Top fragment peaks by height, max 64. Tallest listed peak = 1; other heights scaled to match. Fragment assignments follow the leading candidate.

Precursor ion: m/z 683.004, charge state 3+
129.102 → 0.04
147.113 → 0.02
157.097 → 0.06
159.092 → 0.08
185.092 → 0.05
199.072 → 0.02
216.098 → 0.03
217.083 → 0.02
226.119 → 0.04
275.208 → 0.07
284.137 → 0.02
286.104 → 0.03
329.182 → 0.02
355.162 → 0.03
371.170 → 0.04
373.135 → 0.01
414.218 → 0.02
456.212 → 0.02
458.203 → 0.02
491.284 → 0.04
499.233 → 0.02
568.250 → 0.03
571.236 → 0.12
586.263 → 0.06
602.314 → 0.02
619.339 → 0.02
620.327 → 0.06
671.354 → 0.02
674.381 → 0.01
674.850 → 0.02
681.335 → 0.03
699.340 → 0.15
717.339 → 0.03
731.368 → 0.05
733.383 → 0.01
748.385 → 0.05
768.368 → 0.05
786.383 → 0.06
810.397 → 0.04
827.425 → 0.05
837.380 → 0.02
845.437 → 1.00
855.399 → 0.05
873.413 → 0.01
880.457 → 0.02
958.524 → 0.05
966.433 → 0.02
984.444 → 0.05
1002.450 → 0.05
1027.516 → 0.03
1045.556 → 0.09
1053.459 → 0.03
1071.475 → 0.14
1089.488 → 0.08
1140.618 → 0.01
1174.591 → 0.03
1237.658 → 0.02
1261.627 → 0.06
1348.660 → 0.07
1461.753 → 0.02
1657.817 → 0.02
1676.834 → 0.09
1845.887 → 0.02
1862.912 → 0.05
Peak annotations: y1 = 147.113; y2 = 275.208; y4 = 491.284; y5 = 620.327; y6 = 748.385; y7 = 845.437; y8 = 958.524; y9 = 1045.556; y10 = 1174.591; y11 = 1261.627; y12 = 1348.660; y13 = 1461.753; y13^2 = 731.368; y15 = 1676.834; y16 = 1862.912; b2 = 185.092; b3 = 371.170; b4 = 458.203; b5 = 586.263; b6 = 699.340; b7 = 786.383; b8 = 873.413; b9 = 1002.450; b10 = 1089.488; y1-18 = 129.102; y5-18 = 602.314; y7-18 = 827.425; y7-18^2 = 414.218; y16-17 = 1845.887; b5-18 = 568.250; b6-18 = 681.335; b7-18 = 768.368; b8-18 = 855.399; b9-18 = 984.444; b10-18 = 1071.475; a2 = 157.097; a6 = 671.354; internal SE-18 = 199.072; internal SQ = 216.098; internal SE = 217.083; internal PQ = 226.119; internal PW = 284.137; internal SQL = 329.182; internal PQE = 355.162; internal PQET = 456.212; internal PWSQ = 499.233; internal PQETD = 571.236; imm(W) = 159.092
Likeliest peptide: SPWSQLSSESLPQETDKK
Confidence: almost certain, 98%
Competing matches: none in contention
Formula: C88H139N23O33
Cleavages seen: 15 of 17
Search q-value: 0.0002
Observed mass: 2045.990 Da
Residues whose order the peaks leave open: S1-P2, T15-D16

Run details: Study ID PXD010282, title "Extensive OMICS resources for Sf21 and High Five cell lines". The study's record names Spodoptera frugiperda and Trichoplusia ni. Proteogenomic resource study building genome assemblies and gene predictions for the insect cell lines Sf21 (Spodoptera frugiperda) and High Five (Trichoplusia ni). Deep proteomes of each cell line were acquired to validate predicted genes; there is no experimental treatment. Recorded for this sample: strain: High Five; material: cells; extract: tryptic peptides, high pH reversed-phase prefractionated; method: MaxQuant Andromeda peak list, HCD FTMS. Protein cleavage by trypsin. Multiply charged fragments may be listed at their singly charged m/z, since the data were charge-deconvoluted.